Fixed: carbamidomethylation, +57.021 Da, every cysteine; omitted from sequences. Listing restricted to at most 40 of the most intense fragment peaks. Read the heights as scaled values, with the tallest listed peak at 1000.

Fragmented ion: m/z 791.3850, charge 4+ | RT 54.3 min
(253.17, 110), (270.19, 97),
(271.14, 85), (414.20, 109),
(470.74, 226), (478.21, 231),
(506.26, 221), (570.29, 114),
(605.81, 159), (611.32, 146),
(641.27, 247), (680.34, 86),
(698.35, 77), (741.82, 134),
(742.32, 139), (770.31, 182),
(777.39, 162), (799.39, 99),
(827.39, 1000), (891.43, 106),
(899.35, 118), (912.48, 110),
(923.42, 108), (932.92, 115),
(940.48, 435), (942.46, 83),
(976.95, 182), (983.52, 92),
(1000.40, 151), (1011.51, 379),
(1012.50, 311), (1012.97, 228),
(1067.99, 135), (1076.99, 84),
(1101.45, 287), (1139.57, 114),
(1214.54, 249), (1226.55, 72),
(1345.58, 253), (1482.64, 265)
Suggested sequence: LRPEDSELAQAAQSAIHMLTTEEYGMDR (0.99)
Theoretical neutral mass: 3161.4758 Da; Explained intensity: 85%; Source protein: Vitellogenin A (VgA, A0A1L5LBJ0); Location: 243-270; Termini: one end was not made by the enzyme
Peak labels:
(253.17, 110) (b2-17), (270.19, 97) (b2),
(271.14, 85) (int(AQA)), (414.20, 109) (b7(2+)),
(470.74, 226) (b8(2+)), (478.21, 231) (y4),
(506.26, 221) (b9(2+)), (570.29, 114) (b10(2+)),
(605.81, 159) (b11(2+)), (611.32, 146) (b5),
(641.27, 247) (y5), (680.34, 86) (b6-18),
(698.35, 77) (b6), (741.82, 134) (y12(2+)),
(742.32, 139) (y12(2+) 13C), (770.31, 182) (y6),
(777.39, 162) (none), (799.39, 99) (a7),
(827.39, 1000) (b7), (891.43, 106) (none),
(899.35, 118) (y7), (912.48, 110) (a8),
(923.42, 108) (none), (932.92, 115) (y16-17(2+)),
(940.48, 435) (b8), (942.46, 83) (none),
(976.95, 182) (y17(2+)), (983.52, 92) (a9),
(1000.40, 151) (y8), (1011.51, 379) (b9),
(1012.50, 311) (none), (1012.97, 228) (none),
(1067.99, 135) (y19-17(2+)), (1076.99, 84) (none),
(1101.45, 287) (y9), (1139.57, 114) (b10),
(1214.54, 249) (y10), (1226.55, 72) (none),
(1345.58, 253) (y11), (1482.64, 265) (y12)

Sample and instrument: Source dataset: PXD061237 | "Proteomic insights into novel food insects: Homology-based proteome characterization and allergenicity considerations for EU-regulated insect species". Conditions of this sample: material: dried whole insect powder. Cleaved with trypsin. Mass spectrometer: Q Exactive HF.